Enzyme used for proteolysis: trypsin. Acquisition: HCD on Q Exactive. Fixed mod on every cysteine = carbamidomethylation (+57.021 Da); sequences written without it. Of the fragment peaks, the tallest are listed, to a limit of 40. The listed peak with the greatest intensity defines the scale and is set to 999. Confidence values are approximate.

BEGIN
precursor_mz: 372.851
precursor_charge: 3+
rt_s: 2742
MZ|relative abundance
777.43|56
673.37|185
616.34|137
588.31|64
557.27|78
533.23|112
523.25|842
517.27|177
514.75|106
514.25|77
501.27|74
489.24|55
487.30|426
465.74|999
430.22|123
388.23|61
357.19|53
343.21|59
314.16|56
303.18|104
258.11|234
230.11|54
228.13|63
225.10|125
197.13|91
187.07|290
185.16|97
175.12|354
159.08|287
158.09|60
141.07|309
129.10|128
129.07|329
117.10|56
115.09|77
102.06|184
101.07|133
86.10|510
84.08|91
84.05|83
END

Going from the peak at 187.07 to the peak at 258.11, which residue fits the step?
Spacing 71.04 -> alanine (A), residue mass 71.04.

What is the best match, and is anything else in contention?
ADADRVDQAR (99%)

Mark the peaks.
y8^2: 465.74
y9^2: 523.25
y1: 175.12
b2: 187.07
a2: 159.08
b3: 258.11
imm(Q): 101.07
y7^2: 430.22
y9-17^2: 514.75
imm(Q-17): 84.05
y9-18^2: 514.25
y5: 588.31
y1-17: 158.09
y4: 489.24
a3: 230.11
y3-17: 357.19

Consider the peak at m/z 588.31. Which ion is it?
Identity of m/z 588.31: y5 - the last 5 residues (VDQAR), charge 1+.

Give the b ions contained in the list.
b2 and b3.

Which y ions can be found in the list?
y1, y4, y5, y7, y8 and y9.